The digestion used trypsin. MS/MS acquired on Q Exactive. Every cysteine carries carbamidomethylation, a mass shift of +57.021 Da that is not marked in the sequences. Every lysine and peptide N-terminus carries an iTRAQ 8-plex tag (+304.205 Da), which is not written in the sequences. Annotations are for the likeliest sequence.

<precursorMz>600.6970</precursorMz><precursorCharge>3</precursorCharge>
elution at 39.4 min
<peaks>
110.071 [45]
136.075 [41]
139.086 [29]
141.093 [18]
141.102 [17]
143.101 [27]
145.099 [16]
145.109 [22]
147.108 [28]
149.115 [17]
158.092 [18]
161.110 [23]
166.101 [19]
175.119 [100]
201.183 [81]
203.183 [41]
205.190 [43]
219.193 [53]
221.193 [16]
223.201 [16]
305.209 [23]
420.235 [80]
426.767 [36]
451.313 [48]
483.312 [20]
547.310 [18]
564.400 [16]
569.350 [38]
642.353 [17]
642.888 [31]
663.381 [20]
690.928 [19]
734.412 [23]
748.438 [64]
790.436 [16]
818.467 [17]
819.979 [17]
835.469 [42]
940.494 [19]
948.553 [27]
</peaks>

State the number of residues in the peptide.
10 residues.

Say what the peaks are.
175.119 y1+ | 663.381 y5+ | 734.412 y6+ | 835.469 y7+ | 948.553 y8+ | 690.928 y9++ | 420.235 b1+ | 426.767 b2++ | 483.312 b3++ | 569.350 b5++ | 642.888 b6++ | 158.092 y1-NH3+ | 305.209 cleaved tag

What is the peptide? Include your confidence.
DKITAFIVER (99%)

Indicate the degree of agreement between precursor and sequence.
The calculated m/z equals 600.6995; accordingly, the error equals -4.1 ppm.

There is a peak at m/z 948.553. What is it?
For m/z 948.553, the assignment is y8+: the last 8 residues (ITAFIVER), charge 1+.